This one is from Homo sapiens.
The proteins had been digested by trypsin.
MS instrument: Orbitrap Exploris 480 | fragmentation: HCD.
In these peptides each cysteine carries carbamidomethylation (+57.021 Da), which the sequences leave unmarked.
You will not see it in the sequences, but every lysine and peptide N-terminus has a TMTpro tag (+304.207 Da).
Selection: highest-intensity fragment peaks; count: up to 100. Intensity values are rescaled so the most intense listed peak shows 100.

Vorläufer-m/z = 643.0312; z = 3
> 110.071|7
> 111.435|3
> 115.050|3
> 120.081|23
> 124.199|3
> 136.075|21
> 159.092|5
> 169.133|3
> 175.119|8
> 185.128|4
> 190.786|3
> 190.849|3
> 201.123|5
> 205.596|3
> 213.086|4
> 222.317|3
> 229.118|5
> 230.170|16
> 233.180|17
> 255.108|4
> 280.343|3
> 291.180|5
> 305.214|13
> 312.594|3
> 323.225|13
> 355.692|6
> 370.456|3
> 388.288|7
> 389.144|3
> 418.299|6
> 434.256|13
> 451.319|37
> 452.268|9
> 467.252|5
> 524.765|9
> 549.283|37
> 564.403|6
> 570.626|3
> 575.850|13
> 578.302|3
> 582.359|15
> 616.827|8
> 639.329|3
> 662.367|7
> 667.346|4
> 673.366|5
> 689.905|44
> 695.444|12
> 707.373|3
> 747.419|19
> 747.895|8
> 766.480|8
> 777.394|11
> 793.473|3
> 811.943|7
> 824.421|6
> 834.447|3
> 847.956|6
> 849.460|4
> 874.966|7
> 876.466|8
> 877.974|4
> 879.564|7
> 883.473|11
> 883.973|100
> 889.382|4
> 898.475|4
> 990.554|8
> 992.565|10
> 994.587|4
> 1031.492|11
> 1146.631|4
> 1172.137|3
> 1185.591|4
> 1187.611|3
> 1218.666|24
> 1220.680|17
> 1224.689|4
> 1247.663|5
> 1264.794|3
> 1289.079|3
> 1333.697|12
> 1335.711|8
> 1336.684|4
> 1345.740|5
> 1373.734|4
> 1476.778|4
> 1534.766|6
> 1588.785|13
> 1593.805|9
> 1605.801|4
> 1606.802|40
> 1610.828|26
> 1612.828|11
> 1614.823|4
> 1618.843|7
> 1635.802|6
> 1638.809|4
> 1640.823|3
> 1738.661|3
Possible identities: {"EN[Deamidated]LDRDIALMK": "99%"}
Modifications: deamidation on N2
Calculated mass: 1926.0741 Da
Precursor error: -1.2 ppm
Intensity explained: 30%
Bonds covered: 10 of 10
Protein's organism: Homo sapiens
Ion assignments:
689.905: y9++
451.319: y1
549.283: b2
747.419: y10++
582.359: y2
434.256: b1
305.214: intact tag
575.850: y7++
695.444: y3
777.394: b4
1031.492: b6-NH3
524.765: b6++
766.480: y4
616.827: b8++
662.367: b3
879.564: y5
673.366: b9++
467.252: b5++
994.587: y6
1476.778: b10